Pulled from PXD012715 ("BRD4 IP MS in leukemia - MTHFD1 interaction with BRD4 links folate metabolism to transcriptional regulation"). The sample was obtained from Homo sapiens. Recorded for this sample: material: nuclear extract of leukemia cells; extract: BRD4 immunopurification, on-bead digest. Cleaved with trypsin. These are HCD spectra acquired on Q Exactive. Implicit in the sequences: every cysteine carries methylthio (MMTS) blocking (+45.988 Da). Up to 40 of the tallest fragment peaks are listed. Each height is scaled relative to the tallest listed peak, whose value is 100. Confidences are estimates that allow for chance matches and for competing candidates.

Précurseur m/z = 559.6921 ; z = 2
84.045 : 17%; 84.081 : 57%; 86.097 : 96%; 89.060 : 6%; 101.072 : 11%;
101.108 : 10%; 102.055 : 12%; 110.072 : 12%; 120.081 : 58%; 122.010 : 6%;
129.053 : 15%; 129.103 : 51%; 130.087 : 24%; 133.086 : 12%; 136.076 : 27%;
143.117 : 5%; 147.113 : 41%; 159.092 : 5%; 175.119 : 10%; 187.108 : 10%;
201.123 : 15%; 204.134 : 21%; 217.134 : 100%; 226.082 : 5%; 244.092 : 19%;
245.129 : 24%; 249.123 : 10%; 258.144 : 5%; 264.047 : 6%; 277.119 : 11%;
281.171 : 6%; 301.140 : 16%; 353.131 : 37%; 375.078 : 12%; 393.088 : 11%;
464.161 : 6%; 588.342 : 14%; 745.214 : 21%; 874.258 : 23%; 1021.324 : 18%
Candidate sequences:
1) PFECQDCGK (prob. 0.80)
2) PFECDQCGK (prob. 0.10)
More than one peptide fits the precursor and some of the fragments.
Observed mass: 1117.370 Da
Explained peaks (top candidate):
mz,ion
147.113,y1
204.134,y2
353.131,y3
745.214,y6
874.258,y7
1021.324,y8
245.129,b2
129.103,y1-H2O
130.087,y1-NH3
187.108,y2-NH3
217.134,a2
244.092,int QD
249.123,int FE-CO
277.119,int FE
393.088,int CQD
84.045,immonium E-H2O
84.081,immonium K-NH3
101.072,immonium Q
101.108,immonium K
102.055,immonium E
120.081,immonium F